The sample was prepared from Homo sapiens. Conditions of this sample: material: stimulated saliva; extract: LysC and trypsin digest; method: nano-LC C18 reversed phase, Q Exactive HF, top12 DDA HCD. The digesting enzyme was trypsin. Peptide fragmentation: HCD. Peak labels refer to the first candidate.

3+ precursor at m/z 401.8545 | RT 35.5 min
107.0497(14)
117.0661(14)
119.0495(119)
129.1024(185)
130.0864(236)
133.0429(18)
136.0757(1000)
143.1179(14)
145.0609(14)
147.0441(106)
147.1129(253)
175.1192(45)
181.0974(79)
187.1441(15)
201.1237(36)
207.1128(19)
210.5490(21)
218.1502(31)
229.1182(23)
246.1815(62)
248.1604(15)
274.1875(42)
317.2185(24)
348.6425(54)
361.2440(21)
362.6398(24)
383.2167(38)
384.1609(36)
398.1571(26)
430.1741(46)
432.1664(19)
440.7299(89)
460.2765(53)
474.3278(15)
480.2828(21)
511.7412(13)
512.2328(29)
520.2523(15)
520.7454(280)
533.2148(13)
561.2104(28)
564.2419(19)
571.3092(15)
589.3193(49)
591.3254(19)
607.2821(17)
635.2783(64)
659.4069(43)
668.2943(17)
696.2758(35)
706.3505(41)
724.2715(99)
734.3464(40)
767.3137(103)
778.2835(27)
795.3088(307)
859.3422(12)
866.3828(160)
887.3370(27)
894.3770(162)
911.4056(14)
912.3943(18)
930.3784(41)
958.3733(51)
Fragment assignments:
| m/z | ion |
|---|---|
| 147.11 | y1 |
| 246.18 | y2 |
| 317.22 | y3 |
| 480.28 | y4 |
| 383.22 | y6²⁺ |
| 440.73 | y7²⁺ |
| 520.75 | y8²⁺ |
| 724.27 | b5 |
| 362.64 | b5²⁺ |
| 887.34 | b6 |
| 958.37 | b7 |
| 129.10 | y1-H2O |
| 130.09 | y1-NH3 |
| 511.74 | y8-H2O²⁺ |
| 512.23 | y8-NH3²⁺ |
| 696.28 | a5 |
| 859.34 | a6 |
| 930.38 | a7 |
| 432.17 | int. C[+57.0215]DR |
| 520.25 | int. REYA |
| 561.21 | int. C[+57.0215]DRE |
| 564.24 | int. DREY |
| 133.04 | Imm-C(cam) |
| 136.08 | Imm-Y |
Candidate sequences: {"YC[+57.0215]DREYAVK": "99%"}
Mods: carbamidomethylation on C2
Formula: C52H78N14O17S
Calculated mass: 1202.5390 Da
Error: +2.2 ppm
From protein: Extracellular matrix protein 1 (ECM1, Q16610)
Location: 369-377
Observed mass: 1202.542 Da
Order taken from the database: R4-E5